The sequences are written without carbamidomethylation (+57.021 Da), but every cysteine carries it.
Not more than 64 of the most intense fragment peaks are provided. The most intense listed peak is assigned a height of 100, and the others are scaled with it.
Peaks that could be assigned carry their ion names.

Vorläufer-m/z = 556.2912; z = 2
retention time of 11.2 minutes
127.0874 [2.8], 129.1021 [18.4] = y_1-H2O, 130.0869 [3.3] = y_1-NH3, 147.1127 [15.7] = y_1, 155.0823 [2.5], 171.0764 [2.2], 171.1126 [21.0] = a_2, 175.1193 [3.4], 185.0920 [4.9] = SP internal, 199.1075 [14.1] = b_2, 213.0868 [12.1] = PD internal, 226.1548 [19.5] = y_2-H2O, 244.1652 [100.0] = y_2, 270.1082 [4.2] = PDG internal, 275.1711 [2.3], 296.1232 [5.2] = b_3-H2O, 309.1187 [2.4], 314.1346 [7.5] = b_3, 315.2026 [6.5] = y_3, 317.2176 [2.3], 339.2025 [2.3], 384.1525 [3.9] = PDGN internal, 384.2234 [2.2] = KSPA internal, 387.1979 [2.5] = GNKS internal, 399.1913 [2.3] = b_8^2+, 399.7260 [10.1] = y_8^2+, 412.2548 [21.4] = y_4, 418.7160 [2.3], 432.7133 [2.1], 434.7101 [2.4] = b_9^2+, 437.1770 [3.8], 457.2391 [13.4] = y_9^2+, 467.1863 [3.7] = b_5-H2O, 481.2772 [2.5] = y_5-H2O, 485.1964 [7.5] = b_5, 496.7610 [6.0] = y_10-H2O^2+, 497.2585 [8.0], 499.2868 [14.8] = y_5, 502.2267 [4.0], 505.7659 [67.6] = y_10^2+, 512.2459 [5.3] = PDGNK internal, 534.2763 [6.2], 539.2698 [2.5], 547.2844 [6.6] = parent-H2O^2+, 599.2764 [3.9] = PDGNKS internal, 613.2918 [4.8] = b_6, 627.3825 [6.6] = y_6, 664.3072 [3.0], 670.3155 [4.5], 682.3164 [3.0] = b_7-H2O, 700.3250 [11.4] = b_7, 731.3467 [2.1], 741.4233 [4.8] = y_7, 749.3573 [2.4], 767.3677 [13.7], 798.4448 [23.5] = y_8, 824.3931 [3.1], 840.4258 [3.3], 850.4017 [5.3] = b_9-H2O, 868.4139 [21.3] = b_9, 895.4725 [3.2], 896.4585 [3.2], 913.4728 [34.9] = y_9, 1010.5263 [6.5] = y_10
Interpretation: TPDGNKSPAPK (almost certain, 99%)
Modifications: none; Formula: C47H78N14O17; Matched intensity: 86%; Bonds covered: 10 of 10; Protein match: Caldesmon (CALD1, Q05682); Location: 753-763; Taxon: Homo sapiens; Neutral mass: 1110.568 Da; Residues whose order the peaks leave open: none

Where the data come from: Derived from Homo sapiens. Experimental condition: clinical group: histologically normal; time: adult; material: colon; extract: SDS-PAGE gel protein fractionation; method: gel fractionation, LTQ Orbitrap Elite; fraction: 07. Digested with trypsin. The spectra were recorded with HCD fragmentation.